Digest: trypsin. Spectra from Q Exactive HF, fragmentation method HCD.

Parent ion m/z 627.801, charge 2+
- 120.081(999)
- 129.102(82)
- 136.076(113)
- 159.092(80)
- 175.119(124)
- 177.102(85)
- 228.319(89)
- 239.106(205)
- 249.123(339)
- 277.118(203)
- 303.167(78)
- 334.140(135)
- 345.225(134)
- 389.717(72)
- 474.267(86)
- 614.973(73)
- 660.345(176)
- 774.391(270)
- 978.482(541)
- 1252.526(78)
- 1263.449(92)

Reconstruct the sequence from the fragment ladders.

Precursor: m/z 627.801; charge: 2+; neutral mass: 1253.587 Da.

y series, C-terminal residue first, counted from water plus a proton (19.018):
y1 175.119: +156.101 = R
y3 345.225: +170.106 = a gap that fits A + V, or G + L/I (order open)
y4 474.267: +129.042 = E
y5 660.345: +186.078 = W
y6 774.391: +114.046 = N
y8 978.482: +204.091 = a gap that fits F + G (order open)
Remainder from the last y ion to MH+: 276.11 = a gap that fits E + F (order open)

b ladder from the N-terminus, baseline proton = 1.007:
b2 277.118: +276.111 = a gap that fits E + F (order open)
b3 334.140: +57.022 = G

Between the cleavages of b 334.140 and y 774.391, by the precursor mass: 147.07 = F

Putting the steps together: <gap 276.111>GFNWE<gap 170.106>R. This is not a full sequence.

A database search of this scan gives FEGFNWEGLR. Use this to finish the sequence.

276.111: FE, 276.111 by calculation
170.106: GL, 170.106 by calculation
Whole peptide: calculated 1253.583 Da, measured 1253.587.

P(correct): 99%
Assignments: Imm-F at 120.081, Imm-W at 159.092, y1 at 175.119, a2 at 249.123, b2 at 277.118, b3 at 334.140, y3 at 345.225, y4 at 474.267, y5 at 660.345, y6 at 774.391, y8 at 978.482